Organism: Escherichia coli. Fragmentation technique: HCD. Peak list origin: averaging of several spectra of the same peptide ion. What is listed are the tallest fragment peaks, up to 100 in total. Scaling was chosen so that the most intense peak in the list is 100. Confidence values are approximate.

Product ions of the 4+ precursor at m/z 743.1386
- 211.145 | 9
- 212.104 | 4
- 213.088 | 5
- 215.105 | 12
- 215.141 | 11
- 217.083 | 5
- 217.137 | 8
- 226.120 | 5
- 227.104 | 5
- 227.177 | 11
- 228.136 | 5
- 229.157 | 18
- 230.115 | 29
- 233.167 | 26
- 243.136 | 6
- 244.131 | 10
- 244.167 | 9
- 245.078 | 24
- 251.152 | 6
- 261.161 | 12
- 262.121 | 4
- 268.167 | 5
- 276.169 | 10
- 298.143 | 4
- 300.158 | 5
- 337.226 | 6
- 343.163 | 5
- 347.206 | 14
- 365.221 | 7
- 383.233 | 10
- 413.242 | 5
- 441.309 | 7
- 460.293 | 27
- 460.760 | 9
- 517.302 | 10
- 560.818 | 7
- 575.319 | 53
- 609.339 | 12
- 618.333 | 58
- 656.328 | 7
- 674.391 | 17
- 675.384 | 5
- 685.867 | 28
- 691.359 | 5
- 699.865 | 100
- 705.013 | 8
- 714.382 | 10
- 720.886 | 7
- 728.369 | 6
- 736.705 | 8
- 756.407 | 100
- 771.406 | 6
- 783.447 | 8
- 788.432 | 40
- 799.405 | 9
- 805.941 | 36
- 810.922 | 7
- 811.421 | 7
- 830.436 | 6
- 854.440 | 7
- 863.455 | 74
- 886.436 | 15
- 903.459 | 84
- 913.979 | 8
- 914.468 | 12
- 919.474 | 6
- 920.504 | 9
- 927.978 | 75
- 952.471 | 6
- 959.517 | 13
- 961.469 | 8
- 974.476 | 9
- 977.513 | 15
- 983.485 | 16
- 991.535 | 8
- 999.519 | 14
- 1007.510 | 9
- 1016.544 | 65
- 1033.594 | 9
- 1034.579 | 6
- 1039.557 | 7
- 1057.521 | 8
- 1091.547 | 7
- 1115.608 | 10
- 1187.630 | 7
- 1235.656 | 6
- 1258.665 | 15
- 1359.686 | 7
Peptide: RLAGINASHLSDYLVDEVLDNVDLATR, 0.99
PTMs: none
Calculated monoisotopic mass: 2968.5254 Da
Intensity explained: 66%
From protein: HTH-type transcriptional regulator MalT (malT, P06993)
Protein positions: 242-268
Peaks accounted for: 215.105 = int(VD), 217.083 = int(DE-28), 228.136 = int(IN), 245.078 = int(DE), 251.152 = int(HL), 276.169 = y2, 300.158 = int(DLA), 343.163 = int(LDN), 347.206 = y3, 460.293 = y4, 460.760 = b9^2+, 517.302 = b10^2+, 560.818 = b11^2+, 575.319 = y5, 618.333 = b12^2+, 674.391 = y6, 675.384 = y6 isotope, 699.865 = b13^2+, 756.407 = b14^2+, 771.406 = y7-17, 783.447 = b8, 788.432 = y7, 805.941 = b15^2+, 863.455 = b16^2+, 886.436 = y8-17, 903.459 = y8, 920.504 = b9, 927.978 = b17^2+, 977.513 = b18^2+, 999.519 = y9-17, 1016.544 = y9, 1033.594 = b10, 1115.608 = y10, 1235.656 = b12, 1359.686 = y12